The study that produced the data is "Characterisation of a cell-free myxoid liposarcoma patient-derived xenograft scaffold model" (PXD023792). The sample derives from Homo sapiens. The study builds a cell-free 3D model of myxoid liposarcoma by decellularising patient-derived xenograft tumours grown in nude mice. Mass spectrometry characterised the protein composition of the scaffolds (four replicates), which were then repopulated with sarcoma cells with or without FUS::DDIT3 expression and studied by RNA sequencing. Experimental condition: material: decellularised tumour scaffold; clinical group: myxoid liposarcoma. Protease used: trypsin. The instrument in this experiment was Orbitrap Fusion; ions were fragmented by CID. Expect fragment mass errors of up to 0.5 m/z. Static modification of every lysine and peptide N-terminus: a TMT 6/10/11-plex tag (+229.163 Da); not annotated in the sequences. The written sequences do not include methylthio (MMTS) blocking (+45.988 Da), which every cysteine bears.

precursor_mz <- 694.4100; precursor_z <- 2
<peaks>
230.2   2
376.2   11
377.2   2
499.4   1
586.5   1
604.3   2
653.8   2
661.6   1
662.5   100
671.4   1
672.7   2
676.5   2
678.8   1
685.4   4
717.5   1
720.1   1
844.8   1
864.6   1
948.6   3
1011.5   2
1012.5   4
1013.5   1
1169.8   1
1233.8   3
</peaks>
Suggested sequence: M[Oxidation]FFLIDK (highly likely)
Formula: C61[13C]8H108N10[15N]2O15S | Theoretical neutral mass: 1386.7987 Da | Backbone bonds with an ion: 3 of 6 | Source protein: Interferon-induced GTP-binding protein Mx1 (MX1, P20591) | Location: 372-378 | Species: Homo sapiens | Measured neutral mass: 1386.805 Da | Stretches of unproven order: M1-F3, I5-D6
Ion assignments: 376.2 y(1), 604.3 y(3), 671.4 b(3), 1012.5 b(6), 685.4 parent-H2O 2+, 1013.5 b(6) M+1